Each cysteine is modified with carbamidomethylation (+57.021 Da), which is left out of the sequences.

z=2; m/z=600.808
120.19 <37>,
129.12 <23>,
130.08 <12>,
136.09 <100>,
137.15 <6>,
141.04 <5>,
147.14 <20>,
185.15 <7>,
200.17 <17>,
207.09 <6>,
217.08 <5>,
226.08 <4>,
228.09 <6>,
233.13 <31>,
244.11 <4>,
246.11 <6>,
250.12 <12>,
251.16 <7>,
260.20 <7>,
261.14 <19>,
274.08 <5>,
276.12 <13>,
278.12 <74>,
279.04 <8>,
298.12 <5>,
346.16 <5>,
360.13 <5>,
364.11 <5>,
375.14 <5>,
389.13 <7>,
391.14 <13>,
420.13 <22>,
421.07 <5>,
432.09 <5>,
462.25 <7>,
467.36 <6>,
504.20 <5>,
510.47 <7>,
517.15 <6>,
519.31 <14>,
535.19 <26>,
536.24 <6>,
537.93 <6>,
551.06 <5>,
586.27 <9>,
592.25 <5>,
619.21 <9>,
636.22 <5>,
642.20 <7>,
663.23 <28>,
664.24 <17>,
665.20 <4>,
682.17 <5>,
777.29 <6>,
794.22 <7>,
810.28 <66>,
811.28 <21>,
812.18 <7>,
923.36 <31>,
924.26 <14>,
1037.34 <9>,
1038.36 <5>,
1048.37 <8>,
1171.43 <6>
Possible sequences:
#1 YNIFKDCLK | confident
Mods: only the fixed ones
Elemental formula: C55H85N13O15S
Intensity explained: 51%
Backbone bonds with an ion: 8 of 8
Precursor neutral mass: 1199.601 Da
Peak annotations:
120.19 <37> [imm F],
129.12 <23> [y1-H2O],
130.08 <12> [unknown],
136.09 <100> [unknown],
137.15 <6> [unknown],
141.04 <5> [unknown],
147.14 <20> [y1],
185.15 <7> [unknown],
200.17 <17> [unknown],
207.09 <6> [unknown],
217.08 <5> [unknown],
226.08 <4> [unknown],
228.09 <6> [unknown],
233.13 <31> [unknown],
244.11 <4> [unknown],
246.11 <6> [unknown],
250.12 <12> [a2],
251.16 <7> [unknown],
260.20 <7> [y2],
261.14 <19> [b2-NH3],
274.08 <5> [unknown],
276.12 <13> [unknown],
278.12 <74> [b2],
279.04 <8> [unknown],
298.12 <5> [unknown],
346.16 <5> [unknown],
360.13 <5> [unknown],
364.11 <5> [unknown],
375.14 <5> [unknown],
389.13 <7> [unknown],
391.14 <13> [b3],
420.13 <22> [y3],
421.07 <5> [y3 iso1],
432.09 <5> [unknown],
462.25 <7> [unknown],
467.36 <6> [unknown],
504.20 <5> [unknown],
510.47 <7> [unknown],
517.15 <6> [y4-H2O],
519.31 <14> [y8++],
535.19 <26> [y4],
536.24 <6> [y4 iso1],
537.93 <6> [unknown],
551.06 <5> [unknown],
586.27 <9> [unknown],
592.25 <5> [unknown],
619.21 <9> [unknown],
636.22 <5> [unknown],
642.20 <7> [unknown],
663.23 <28> [y5],
664.24 <17> [unknown],
665.20 <4> [unknown],
682.17 <5> [unknown],
777.29 <6> [unknown],
794.22 <7> [unknown],
810.28 <66> [y6],
811.28 <21> [y6 iso1],
812.18 <7> [unknown],
923.36 <31> [y7],
924.26 <14> [unknown],
1037.34 <9> [y8 or b8-NH3],
1038.36 <5> [unknown],
1048.37 <8> [unknown],
1171.43 <6> [unknown]

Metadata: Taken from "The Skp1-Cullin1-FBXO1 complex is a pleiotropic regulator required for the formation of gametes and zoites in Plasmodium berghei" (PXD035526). Sample species: Plasmodium berghei anka. The sample: strain: ANKA; extract: anti-HA co-immunoprecipitation. Expect fragment mass errors of up to 0.5 m/z.